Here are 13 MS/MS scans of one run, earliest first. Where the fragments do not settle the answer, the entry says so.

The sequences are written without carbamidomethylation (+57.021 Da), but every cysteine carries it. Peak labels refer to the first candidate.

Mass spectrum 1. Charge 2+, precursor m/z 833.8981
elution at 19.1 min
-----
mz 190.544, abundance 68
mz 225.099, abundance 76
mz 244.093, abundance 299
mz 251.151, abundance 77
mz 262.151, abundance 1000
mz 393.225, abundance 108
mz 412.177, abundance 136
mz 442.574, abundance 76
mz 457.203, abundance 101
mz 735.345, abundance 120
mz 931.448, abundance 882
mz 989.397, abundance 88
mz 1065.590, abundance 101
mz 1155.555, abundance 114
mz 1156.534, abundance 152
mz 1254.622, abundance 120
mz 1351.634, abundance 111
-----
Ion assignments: y2 +SR = 262.151, y9 = 931.448, y11 +SH = 1155.555, y12 +V = 1254.622, y13 +P = 1351.634, b3 +N[Deamidated]GA = 244.093, b5 +AP = 412.177, b8 +VSH = 735.345, y4-NH3 = 457.203, int(SH) = 225.099
Top candidate: N[Deamidated]GAAPVSHPSTTAPDSR isolated at M+1
P(correct): 80%
Alternatives: something else - 20%

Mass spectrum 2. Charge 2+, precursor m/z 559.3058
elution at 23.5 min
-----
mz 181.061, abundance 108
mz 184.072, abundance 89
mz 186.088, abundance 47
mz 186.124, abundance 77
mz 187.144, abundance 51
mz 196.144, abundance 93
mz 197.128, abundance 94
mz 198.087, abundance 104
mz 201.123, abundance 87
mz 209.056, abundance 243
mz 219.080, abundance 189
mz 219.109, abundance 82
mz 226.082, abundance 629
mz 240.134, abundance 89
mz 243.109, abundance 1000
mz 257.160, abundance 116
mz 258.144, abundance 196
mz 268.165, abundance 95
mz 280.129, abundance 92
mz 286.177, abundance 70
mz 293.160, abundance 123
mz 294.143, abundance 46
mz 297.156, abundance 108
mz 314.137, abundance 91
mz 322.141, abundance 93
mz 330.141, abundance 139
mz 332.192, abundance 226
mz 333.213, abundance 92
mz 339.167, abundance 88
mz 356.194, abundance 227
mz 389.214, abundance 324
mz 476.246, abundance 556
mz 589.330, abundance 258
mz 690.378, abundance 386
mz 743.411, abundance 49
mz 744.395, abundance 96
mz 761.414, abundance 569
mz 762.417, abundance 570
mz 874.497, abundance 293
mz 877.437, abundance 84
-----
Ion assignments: y3 +GQK = 332.192, y4 +G = 389.214, y5 +S = 476.246, y6 +L = 589.330, y7 +T = 690.378, y8 +A = 761.414, y9 +I = 874.497, b2 +NQ = 243.109, b3 +I = 356.194, y2-H2O = 257.160, y2-NH3 = 258.144, y8-H2O = 743.411, y8-NH3 = 744.395, b2-NH3 = 226.082, b3-NH3 = 339.167, int(GQ) = 186.088, int(LS) = 201.123, int(IAT-H2O) = 268.165, int(IAT) = 286.177, int(SGGQ) = 330.141, y8 13C = 762.417
Top candidate: NQIATLSGGQK isolated at M+1
P(correct): 99%
Molecular formula: C46H81N15O17 | Share of listed intensity explained: 76%

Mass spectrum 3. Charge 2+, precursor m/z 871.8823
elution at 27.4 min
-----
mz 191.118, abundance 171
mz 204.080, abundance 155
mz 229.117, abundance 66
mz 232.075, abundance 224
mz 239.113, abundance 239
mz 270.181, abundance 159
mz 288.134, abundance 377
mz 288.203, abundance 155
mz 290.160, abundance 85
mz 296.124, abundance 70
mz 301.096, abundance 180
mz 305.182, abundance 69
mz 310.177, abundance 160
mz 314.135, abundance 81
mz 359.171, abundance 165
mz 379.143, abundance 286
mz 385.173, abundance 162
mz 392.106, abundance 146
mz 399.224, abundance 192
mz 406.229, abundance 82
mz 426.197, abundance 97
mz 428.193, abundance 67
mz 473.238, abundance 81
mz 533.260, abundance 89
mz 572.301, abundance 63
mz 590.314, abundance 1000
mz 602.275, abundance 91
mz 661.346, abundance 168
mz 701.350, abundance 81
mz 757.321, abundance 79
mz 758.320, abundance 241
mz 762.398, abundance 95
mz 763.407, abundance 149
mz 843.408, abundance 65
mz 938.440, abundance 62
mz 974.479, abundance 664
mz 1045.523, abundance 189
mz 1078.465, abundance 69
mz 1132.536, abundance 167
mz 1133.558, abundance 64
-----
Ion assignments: y3 +SAK = 305.182, y4 +T = 406.229, y6 +PS = 590.314, y7 +A = 661.346, y8 +T = 762.398, y10 +PD = 974.479, y11 +A = 1045.523, y12 +S = 1132.536, b3 +AFC = 379.143, y6-H2O = 572.301, a2 = 191.118, int(CA-CO) = 204.080, int(CA) = 232.075, int(PDT-H2O) = 296.124, int(PDT) = 314.135, int(APDT) = 385.173, int(CAC) = 392.106, y8 13C = 763.407
Top candidate: AFCACSAPDTAPSTSAK isolated at M+1
P(correct): 99%
Molecular formula: C71H112N20O27S2 | Share of listed intensity explained: 58%

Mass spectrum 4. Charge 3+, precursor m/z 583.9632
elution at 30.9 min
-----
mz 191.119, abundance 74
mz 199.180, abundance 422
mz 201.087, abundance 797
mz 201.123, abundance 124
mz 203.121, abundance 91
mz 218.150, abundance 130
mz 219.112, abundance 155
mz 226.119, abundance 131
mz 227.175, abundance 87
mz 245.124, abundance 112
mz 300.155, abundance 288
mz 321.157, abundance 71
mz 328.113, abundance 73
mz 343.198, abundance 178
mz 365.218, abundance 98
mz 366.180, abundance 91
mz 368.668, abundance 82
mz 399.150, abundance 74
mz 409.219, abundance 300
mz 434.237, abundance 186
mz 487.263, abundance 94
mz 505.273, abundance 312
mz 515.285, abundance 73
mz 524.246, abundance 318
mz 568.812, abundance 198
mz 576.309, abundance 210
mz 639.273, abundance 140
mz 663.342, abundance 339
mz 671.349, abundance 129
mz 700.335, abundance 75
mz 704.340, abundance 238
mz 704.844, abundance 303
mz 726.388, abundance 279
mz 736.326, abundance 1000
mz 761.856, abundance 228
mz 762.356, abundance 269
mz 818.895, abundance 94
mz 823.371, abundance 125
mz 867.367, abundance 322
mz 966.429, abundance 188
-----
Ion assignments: y4 = 434.237, y5 +A = 505.273, y6 +A = 576.309, y7 +S = 663.342, y8 +C = 823.371, y13 2+ = 704.340, y14 2+ +D = 761.856, b2 +LL = 227.175, y2-NH3 = 245.124, y5-H2O = 487.263, b13-NH3 2+ = 700.335, a2 = 199.180, y13 2+ 13C = 704.844, y14 2+ 13C = 762.356
Top candidate: LLDLRNNSCSAATASR isolated at M+1
P(correct): 90%
Molecular formula: C69H121N25O26S | Share of listed intensity explained: 35%

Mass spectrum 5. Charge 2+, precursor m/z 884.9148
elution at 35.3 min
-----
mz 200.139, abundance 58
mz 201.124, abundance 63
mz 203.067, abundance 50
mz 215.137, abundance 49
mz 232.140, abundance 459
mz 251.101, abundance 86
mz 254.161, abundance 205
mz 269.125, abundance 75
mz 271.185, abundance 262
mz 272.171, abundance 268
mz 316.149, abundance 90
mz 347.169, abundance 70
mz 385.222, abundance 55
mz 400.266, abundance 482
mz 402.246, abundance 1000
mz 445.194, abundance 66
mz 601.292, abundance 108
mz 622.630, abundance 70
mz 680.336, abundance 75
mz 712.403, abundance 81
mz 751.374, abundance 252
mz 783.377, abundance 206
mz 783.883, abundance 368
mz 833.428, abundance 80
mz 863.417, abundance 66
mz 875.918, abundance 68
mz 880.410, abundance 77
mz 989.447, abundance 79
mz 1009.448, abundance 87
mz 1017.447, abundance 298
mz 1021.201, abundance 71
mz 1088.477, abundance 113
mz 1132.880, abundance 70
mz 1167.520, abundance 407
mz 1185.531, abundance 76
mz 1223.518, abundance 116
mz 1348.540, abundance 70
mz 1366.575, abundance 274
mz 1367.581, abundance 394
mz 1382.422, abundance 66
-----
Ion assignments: y3 +NLR = 402.246, y5 +YD = 680.336, y6 +A = 751.374, y7 +E = 880.410, y8 +E = 1009.448, y10 +GT = 1167.520, y13 2+ +IER = 783.377, b2 +SD = 203.067, b3 +I = 316.149, b4 +E = 445.194, b5 +R = 601.292, b9 = 1017.447, b10 +A = 1088.477, b12 +YD = 1366.575, y3-NH3 = 385.222, b12-H2O = 1348.540, a9 = 989.447, y13 2+ 13C = 783.883, b12 13C = 1367.581
Top candidate: SDIERGTEEAYDNLR isolated at M+1
P(correct): 99%
Molecular formula: C72H114N22O30 | Share of listed intensity explained: 59%

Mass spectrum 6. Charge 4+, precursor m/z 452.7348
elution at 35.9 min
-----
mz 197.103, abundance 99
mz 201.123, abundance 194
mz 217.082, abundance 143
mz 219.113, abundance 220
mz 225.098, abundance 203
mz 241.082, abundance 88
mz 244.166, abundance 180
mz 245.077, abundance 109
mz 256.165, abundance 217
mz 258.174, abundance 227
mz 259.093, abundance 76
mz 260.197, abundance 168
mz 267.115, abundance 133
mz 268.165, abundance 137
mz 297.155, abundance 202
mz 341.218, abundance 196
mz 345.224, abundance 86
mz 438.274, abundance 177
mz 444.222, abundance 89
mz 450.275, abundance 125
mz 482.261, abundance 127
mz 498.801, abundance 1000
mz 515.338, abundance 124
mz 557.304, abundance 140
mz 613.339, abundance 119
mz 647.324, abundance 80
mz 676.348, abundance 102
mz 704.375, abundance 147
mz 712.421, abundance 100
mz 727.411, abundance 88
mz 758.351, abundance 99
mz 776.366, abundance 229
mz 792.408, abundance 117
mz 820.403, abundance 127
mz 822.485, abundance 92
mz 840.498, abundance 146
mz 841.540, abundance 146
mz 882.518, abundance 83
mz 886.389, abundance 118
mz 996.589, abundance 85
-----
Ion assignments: y4 = 515.338, y4 2+ = 258.174, y8 2+ = 450.275, y9 +P = 996.589, y9 2+ = 498.801, y5-NH3 = 613.339, y8-NH3 = 882.518, int(PGL) = 268.165, int(PGLVD) = 482.261
Top candidate: EGGVDESHPGLVDLARR isolated at M+1
P(correct): 60%
Alternatives: something else - 40%

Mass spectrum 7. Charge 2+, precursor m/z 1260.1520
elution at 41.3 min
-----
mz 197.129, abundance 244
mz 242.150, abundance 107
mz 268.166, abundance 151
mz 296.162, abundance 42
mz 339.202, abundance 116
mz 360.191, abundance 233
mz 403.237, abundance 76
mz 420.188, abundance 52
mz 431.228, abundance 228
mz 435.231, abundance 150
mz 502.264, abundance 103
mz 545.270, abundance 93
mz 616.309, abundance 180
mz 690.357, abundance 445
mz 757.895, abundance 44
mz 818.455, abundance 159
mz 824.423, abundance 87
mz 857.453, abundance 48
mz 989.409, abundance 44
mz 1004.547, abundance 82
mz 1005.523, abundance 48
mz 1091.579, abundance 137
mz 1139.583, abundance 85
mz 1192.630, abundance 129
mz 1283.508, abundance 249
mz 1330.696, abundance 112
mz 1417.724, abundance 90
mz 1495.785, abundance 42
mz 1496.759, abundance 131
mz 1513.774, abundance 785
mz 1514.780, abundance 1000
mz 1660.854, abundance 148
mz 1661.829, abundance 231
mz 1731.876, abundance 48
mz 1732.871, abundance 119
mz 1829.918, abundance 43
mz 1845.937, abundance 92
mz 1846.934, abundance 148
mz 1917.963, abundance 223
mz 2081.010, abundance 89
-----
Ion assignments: y3 +PYR = 435.231, y6 +PSA = 690.357, y7 +K = 818.455, y9 +SV = 1004.547, y10 +S = 1091.579, y11 +T = 1192.630, y14 +PSH = 1513.774, y15 +F = 1660.854, y16 +A = 1731.876, y17 +N = 1845.937, b3 +AVA = 242.150, b4 +P = 339.202, b9 = 857.453, y14-H2O = 1495.785, y14-NH3 = 1496.759, int(VAP) = 268.166, int(PVY) = 360.191, int(YANA) = 420.188, int(APVY) = 431.228, int(PVYAN) = 545.270, int(PVYANA) = 616.309, y14 13C = 1514.780, y16 13C = 1732.871, y17 13C = 1846.934
Top candidate: AVAPVYANAFPSHTSSVKPSAPYR isolated at M+2
P(correct): 95%
Molecular formula: C115H173N31O33 | Share of listed intensity explained: 73%

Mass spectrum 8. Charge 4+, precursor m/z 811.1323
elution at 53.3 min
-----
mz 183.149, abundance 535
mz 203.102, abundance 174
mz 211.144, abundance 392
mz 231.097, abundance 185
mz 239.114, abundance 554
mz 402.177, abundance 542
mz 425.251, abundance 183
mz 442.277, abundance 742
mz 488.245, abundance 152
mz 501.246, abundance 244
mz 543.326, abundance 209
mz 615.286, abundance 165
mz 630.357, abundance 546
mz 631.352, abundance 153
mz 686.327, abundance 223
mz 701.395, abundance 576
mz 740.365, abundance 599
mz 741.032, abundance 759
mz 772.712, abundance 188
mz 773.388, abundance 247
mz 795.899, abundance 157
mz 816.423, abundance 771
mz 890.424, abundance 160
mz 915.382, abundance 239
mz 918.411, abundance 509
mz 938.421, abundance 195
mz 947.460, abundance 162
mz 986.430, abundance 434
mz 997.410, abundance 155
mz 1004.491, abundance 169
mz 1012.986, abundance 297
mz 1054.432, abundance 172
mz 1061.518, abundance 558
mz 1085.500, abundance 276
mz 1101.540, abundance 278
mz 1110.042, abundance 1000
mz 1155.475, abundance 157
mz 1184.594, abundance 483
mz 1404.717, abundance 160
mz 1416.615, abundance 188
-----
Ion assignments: y4 = 442.277, y5 +T = 543.326, y6 +S = 630.357, y7 +A = 701.395, y8 +D = 816.423, y9 +M = 947.460, b2 +TH = 239.114, b3 +Y = 402.177, b4 +V = 501.246, b5 +N = 615.286, b6 +A = 686.327, b9 +NDA = 986.430, b10 +V = 1085.500, y4-NH3 = 425.251, y11-H2O = 1101.540, int(PI-CO) = 183.149, int(PI) = 211.144
Top candidate: THYVNANDAVLCDPVHDTVATMDASTPIGR isolated at M+1
P(correct): 90%
Molecular formula: C136H214N40O48S2 | Share of listed intensity explained: 49%

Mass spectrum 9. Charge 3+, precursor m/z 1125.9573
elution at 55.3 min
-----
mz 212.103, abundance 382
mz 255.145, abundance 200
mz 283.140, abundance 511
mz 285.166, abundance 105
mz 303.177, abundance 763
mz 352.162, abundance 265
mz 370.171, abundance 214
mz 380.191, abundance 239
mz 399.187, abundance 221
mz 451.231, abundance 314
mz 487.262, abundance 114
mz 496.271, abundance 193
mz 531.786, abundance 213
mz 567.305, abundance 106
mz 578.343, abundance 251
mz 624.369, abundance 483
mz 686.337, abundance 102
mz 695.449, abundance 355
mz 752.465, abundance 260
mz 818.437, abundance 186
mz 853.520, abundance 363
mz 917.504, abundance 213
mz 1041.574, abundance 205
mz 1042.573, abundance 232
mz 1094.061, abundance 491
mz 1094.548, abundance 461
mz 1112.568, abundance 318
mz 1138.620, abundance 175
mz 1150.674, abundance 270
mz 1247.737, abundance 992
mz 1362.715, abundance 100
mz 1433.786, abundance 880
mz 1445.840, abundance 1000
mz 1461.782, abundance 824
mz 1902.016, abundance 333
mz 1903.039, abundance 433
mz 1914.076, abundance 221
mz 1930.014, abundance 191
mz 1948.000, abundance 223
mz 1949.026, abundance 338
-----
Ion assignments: y7 = 695.449, y8 +G = 752.465, y9 +T = 853.520, y12 +PTV = 1150.674, y13 +P = 1247.737, y13 2+ = 624.369, y15 +PT = 1445.840, y21 = 1914.076, y23 2+ +AV = 1042.573, b2 +QR = 285.166, b5 +PPV = 578.343, b10 2+ = 496.271, b11 2+ +A = 531.786, b12 2+ +A = 567.305, b15 +ASA = 1362.715, b16 +V = 1461.782, b22 = 1930.014, b10-H2O 2+ = 487.262, a16 = 1433.786, a22 = 1902.016, int(PGG) = 212.103, int(PGGA) = 283.140, int(PGGAS) = 370.171
Top candidate: QRPPVPASSAAAASAVPGGASVPTPPTVTGPPAVLAK isolated at M+1
P(correct): 90%
Molecular formula: C150H248N42O46 | Share of listed intensity explained: 63%

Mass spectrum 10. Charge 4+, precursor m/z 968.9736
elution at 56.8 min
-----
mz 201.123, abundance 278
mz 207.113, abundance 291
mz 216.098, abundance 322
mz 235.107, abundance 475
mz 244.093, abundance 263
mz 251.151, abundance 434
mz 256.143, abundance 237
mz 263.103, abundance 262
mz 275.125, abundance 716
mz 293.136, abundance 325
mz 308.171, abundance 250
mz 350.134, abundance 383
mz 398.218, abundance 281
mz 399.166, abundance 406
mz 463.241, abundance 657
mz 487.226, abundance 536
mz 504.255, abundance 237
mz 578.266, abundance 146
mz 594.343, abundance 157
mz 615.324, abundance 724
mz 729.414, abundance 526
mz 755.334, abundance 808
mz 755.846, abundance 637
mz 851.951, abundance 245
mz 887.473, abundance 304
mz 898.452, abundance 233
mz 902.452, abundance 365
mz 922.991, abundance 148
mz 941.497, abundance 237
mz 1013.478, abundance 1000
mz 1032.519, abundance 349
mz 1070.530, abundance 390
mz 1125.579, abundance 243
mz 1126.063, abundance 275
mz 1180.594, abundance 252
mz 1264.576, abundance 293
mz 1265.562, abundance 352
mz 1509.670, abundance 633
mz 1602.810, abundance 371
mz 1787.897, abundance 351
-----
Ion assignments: y2 +HH = 293.136, y4 +LG = 463.241, y5 +D = 578.266, y9 = 902.452, y11 +PA = 1070.530, y21 2+ = 1032.519, b2 +SQ = 216.098, b4 +DR = 487.226, b5 +K = 615.324, b7 +PW = 898.452, b8 +D = 1013.478, b12 = 1509.670, b12 2+ = 755.334, y2-H2O = 275.125, b4-H2O 2+ = 235.107, int(QD) = 244.093, int(IH) = 251.151, int(DF) = 263.103, int(LGH) = 308.171, int(DFS) = 350.134, int(PWD) = 399.166
Top candidate: SQDRKPWDFSFDIGEGYAAGPAIHRPAPGAVDLGHH isolated at M+1
P(correct): 90%
Molecular formula: C174H251N51O51 | Share of listed intensity explained: 63%

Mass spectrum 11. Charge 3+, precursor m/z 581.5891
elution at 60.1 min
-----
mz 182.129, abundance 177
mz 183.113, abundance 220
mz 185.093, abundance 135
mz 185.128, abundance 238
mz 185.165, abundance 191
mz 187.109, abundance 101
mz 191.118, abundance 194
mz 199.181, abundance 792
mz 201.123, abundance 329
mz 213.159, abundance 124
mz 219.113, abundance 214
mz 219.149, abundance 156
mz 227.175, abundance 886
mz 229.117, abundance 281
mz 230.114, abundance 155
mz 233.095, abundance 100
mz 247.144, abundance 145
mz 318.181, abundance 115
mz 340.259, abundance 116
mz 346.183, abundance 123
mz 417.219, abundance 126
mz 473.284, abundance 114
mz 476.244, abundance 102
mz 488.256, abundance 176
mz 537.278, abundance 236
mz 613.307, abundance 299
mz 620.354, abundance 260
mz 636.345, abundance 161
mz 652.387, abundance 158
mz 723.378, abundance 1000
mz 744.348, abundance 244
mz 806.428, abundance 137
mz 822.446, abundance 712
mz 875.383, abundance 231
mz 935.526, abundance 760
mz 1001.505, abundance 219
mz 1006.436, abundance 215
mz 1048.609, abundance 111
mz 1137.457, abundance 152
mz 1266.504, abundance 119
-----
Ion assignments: y5 = 613.307, y6 +M = 744.348, y7 +M = 875.383, y8 +M = 1006.436, y9 +M = 1137.457, b3 +SAA = 230.114, b5 +FV = 476.244, b11 = 1266.504
Top candidate: SAAFVEMMMMHETAR isolated at M+1
P(correct): 90%
Molecular formula: C72H116N20O22S4 | Share of listed intensity explained: 15%

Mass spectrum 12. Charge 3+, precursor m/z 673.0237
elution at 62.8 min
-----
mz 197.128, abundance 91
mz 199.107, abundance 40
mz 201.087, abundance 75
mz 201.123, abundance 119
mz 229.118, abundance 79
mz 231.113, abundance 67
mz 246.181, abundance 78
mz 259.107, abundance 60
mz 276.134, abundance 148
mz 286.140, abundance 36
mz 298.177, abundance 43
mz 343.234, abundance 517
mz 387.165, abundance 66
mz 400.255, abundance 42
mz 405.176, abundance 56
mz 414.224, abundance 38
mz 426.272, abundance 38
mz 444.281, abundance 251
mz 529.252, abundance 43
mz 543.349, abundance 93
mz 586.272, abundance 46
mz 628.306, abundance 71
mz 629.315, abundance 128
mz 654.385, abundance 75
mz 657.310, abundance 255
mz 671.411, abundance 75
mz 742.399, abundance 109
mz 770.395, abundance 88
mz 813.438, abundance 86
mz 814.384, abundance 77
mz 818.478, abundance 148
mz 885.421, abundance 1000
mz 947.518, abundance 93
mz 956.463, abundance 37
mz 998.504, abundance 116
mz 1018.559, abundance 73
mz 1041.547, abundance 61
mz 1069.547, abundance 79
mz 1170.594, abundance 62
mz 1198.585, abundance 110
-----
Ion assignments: y2 +VK = 246.181, y3 +P = 343.234, y4 +T = 444.281, y5 +V = 543.349, y6 +Q = 671.411, y7 +F = 818.478, y8 +E = 947.518, y9 +A = 1018.559, b3 +AWR = 414.224, b4 +D = 529.252, b5 +G = 586.272, b6 +A = 657.310, b7 +I = 770.395, b8 +D = 885.421, b9 +L = 998.504, b10 +A = 1069.547, b11 +E = 1198.585, y4-H2O = 426.272, y6-NH3 = 654.385, a6 = 629.315, a7 = 742.399, a10 = 1041.547, a11 = 1170.594, int(PV) = 197.128, int(TP) = 199.107, int(AE) = 201.087, int(VT) = 201.123, int(ID) = 229.118, int(FQ) = 276.134, int(VTP) = 298.177, int(EFQ-H2O) = 387.165, int(EFQ) = 405.176
Top candidate: AWRDGAIDLAEFQVTPVK isolated at M+1
P(correct): 99%
Molecular formula: C92H142N24O27 | Share of listed intensity explained: 90%

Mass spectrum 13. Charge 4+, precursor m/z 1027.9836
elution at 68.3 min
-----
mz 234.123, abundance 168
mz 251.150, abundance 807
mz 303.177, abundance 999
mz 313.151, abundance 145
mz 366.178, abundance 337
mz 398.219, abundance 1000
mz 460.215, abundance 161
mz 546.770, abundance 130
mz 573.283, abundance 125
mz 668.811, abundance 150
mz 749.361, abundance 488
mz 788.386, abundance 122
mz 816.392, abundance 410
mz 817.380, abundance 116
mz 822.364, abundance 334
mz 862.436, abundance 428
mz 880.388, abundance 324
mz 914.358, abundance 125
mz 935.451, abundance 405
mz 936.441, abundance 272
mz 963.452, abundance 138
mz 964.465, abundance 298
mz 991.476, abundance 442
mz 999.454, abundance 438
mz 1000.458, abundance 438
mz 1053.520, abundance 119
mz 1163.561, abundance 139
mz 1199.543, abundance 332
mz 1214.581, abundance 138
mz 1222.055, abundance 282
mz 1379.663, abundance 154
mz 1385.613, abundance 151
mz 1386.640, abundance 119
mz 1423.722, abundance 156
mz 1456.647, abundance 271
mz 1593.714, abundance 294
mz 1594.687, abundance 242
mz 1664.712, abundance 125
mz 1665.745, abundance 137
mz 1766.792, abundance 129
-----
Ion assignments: y2 +QR = 303.177, y7 = 822.364, y8 +L = 935.451, y10 +TY = 1199.543, y12 +AD = 1385.613, y13 +A = 1456.647, y14 +H = 1593.714, y22 2+ = 1222.055, b3 +DIH = 366.178, b7 = 749.361, b8 +L = 862.436, b9 +E = 991.476, b10 2+ +T = 546.770, b11 +A = 1163.561, b11-H2O 2+ = 573.283, int(IH) = 251.150, int(PSQ) = 313.151, int(PTNF) = 460.215
Top candidate: DIHPSQALETAADGSAVPTNFFATAHAADTYLTSTDDQR isolated at M+3
P(correct): 90%
Molecular formula: C176H265N49O65 | Share of listed intensity explained: 54%

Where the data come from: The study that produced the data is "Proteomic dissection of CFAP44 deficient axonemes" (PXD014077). Source species: Leishmania mexicana MHOM/GT/2001/U1103. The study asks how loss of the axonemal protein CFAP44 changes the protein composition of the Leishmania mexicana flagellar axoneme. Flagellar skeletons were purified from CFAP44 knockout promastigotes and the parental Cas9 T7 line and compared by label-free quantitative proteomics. Sample conditions: strain: MHOM/GT/2001/U1103 Cas9 T7; material: flagellar skeletons (axonemes) of promastigotes; genotype: parental (Cas9 T7); extract: detergent- and salt-insoluble flagellar skeleton fraction. Enzymatic digestion was performed using trypsin. How were the spectra acquired? On Q Exactive, using HCD.